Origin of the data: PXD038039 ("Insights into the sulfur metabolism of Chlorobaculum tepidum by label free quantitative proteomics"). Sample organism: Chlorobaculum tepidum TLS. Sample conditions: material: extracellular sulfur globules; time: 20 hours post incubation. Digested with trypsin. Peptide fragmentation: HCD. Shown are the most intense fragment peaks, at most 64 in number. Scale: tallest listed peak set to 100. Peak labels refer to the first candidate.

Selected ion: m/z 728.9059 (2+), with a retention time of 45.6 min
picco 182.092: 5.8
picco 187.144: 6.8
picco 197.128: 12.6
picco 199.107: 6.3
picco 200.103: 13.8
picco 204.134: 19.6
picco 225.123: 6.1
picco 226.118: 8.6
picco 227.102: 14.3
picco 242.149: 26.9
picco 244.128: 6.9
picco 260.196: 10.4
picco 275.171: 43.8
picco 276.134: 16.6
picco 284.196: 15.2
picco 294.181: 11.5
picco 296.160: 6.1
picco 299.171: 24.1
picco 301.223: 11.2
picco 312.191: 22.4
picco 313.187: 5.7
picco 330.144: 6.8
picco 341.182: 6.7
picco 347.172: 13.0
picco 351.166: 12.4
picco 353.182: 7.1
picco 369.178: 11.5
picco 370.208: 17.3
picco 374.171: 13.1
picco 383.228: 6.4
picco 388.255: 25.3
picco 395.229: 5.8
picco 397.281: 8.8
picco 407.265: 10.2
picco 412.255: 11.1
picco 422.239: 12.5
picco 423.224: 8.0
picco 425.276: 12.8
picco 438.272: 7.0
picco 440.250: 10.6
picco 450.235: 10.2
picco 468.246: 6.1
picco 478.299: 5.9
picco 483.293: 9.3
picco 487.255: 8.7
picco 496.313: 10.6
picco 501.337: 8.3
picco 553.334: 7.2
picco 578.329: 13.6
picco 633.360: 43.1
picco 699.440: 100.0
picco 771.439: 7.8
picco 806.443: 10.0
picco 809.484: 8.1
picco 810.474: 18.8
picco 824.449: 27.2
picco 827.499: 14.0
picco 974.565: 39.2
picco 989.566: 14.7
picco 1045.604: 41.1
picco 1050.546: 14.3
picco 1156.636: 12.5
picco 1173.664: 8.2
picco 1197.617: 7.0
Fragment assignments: 260.196 [y2 +IK] | 407.265 [y3 +F] | 633.360 [y5 +PE] | 989.566 [y8 +DKI] | 225.123 [b2 +(-17.03)-QI] | 369.178 [b4 +GS] | 468.246 [b5 +V] | 824.449 [b8 +DKI] | 1050.546 [b10 +PE] | 1197.617 [b11 +F] | 351.166 [b4-H2O] | 450.235 [b5-H2O] | 806.443 [b8-H2O] | 197.128 [a2] | 341.182 [a4] | 440.250 [a5] | 226.118 [int. GSV-H2O] | 244.128 [int. GSV] | 374.171 [int. PEF] | 487.255 [int. IPEF]
Best candidate: (-17.03)-QIGSVDKIPEFIK
Probability: 0.99
Next best: -
Mods: cyclisation to pyroglutamate on the N-terminus
Precursor error: -0.1 ppm
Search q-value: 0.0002
Protein: Citrate synthase (gltA, Q8KBF3)
Location: 285-297
Taxon: Chlorobaculum tepidum